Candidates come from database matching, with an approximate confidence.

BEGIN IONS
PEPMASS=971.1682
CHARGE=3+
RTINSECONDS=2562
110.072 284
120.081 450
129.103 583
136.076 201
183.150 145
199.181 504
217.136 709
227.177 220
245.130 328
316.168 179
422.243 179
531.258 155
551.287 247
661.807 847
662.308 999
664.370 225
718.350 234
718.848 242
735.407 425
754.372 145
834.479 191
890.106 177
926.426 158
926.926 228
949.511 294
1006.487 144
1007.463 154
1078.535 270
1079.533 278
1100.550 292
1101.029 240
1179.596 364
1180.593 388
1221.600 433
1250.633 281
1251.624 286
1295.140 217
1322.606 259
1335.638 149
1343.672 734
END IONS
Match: LLPFAETQRTEFDIATEDVALEQFK (confidence 90%)
Modified residues: none
Calculated monoisotopic mass: 2910.4651 Da
Error: +6.1 ppm
Intensity explained: 36%
Backbone bonds with an ion: 9 of 24
Species: Nitratidesulfovibrio vulgaris
Labelled peaks: y(3) (422.243) | y(4) (551.287) | y(5) (664.370) | y(6) (735.407) | y(7) (834.479) | y(8) (949.511) | y(10) (1179.596) | y(11) (1250.633) | b(2) (227.177) | y(1)-18 (129.103) | y(9)-17^2 (531.258) | a(2) (199.181) | internal PFA (316.168) | imm F (120.081) | y(10) isotope (1180.593)

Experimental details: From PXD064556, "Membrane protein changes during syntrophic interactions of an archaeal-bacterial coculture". Species in the dataset: Nitratidesulfovibrio vulgaris str. Hildenborough and Methanococcus maripaludis S2. Sample details: material: whole cells; medium: CCMA medium, anaerobic, 37 °C; time: stationary phase. Peptides were produced with trypsin as the protease. Note that the data were acquired on Orbitrap Exploris 480 with HCD fragmentation.